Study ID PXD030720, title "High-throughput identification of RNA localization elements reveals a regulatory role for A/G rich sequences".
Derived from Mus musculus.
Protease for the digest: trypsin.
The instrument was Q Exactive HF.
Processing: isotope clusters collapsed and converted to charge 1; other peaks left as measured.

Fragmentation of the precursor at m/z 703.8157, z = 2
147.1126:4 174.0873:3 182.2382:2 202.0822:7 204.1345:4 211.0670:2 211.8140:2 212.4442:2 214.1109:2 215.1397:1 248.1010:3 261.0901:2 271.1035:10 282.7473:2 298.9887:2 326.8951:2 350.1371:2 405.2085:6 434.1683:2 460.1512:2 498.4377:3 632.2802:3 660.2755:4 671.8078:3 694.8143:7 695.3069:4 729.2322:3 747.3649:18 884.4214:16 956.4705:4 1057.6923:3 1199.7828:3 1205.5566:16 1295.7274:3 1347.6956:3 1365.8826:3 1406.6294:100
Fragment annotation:
147.11: y1
174.09: a2
202.08: b2
204.13: y2
271.10: b3-18
405.21: y4
434.17: b4-18
632.28: a6
660.28: b6
694.81: precursor-18^2
695.31: precursor-17^2
747.36: y8
884.42: y9
1205.56: y12
1406.63: precursor
Potential peptides:
  NSSYAHGGLDSNGK, probability 0.85
  anything else, probability 0.15
Modifications: none | Formula: C57H87N19O23 | Error: -3.8 ppm | Matched intensity: 80% | Backbone bonds with an ion: 6 of 13 | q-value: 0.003 | Taxon: Mus musculus | Neutral mass: 1405.617 Da | Stretches of unproven order: N1-S2, S3-A5, G7-D10, S11-N12